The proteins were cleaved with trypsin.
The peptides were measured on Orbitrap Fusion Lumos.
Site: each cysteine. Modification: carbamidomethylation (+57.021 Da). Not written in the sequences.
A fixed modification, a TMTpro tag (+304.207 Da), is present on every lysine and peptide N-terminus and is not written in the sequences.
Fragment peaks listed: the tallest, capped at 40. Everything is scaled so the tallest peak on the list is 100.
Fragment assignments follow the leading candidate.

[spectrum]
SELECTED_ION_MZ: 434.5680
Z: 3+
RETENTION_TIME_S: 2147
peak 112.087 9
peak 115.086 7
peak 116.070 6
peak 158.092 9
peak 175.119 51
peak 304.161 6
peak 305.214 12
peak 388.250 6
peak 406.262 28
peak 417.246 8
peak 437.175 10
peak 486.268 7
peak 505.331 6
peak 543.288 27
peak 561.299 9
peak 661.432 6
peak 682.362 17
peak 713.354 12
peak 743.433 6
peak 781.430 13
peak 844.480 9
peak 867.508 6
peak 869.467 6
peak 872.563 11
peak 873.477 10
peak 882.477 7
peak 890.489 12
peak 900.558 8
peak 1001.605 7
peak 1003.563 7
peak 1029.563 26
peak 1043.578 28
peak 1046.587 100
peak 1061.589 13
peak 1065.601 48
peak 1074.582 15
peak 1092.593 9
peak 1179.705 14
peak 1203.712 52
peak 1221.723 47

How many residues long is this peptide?
It has 8 residues.

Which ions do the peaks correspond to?
y(1) (175.119) | y(2) (304.161) | y(3) (417.246) | b(1) (406.262) | b(2) (505.331) | b(3) (661.432) | y(1)-17 (158.092) | y(4)-98 (486.268) | y(5)-98 (543.288) | b(6)-98 (900.558) | R-17 immonium (112.087) | intact tag (305.214)

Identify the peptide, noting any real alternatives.
1) TVRGS[+79.9663]LER, secure

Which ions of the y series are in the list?
y1, y2 and y3.

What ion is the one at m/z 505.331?
mz=505.331; ion=b(2); description=the first 2 residues (TV), charge 1+

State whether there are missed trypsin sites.
The count is 1, after R3.

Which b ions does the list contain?
b1, b2 and b3.